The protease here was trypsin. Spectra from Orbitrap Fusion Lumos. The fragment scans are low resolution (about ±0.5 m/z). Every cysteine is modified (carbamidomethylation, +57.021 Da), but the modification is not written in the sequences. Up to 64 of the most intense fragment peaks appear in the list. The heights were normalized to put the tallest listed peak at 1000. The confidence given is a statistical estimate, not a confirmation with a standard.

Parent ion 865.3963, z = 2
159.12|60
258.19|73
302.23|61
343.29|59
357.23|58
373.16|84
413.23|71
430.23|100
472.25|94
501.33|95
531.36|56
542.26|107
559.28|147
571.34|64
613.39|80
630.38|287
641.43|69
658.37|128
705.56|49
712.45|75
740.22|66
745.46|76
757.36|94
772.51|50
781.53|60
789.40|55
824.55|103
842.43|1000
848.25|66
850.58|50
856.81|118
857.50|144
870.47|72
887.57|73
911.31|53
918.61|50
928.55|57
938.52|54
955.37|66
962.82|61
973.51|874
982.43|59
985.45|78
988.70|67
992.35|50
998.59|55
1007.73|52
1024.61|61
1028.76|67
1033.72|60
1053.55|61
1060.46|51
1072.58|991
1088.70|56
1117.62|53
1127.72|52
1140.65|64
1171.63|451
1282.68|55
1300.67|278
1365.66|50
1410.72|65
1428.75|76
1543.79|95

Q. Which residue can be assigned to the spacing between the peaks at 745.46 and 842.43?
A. Gap of 96.97 observed, consistent with residue mass 97.05 for proline (P).

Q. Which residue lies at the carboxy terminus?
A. R = arginine.

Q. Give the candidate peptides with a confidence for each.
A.
* WDQEVVMPDEGTPAR (confidence 0.99)

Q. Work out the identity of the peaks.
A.
302.23 b2+
343.29 y3+
373.16 y7++
413.23 b3-NH3+
430.23 b3+
501.33 y5+
531.36 a4+
542.26 b4-NH3+
559.28 b4+
613.39 y6-NH3+
630.38 y6+
641.43 b5-NH3+
658.37 b5+
745.46 y7+
757.36 b6+
772.51 y14++
842.43 y8+
870.47 b7-H2O+
973.51 y9+
985.45 b8+
1072.58 y10+
1171.63 y11+
1282.68 y12-H2O+
1300.67 y12+
1410.72 y13-H2O+
1428.75 y13+
1543.79 y14+

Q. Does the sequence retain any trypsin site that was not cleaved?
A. The peptide contains none.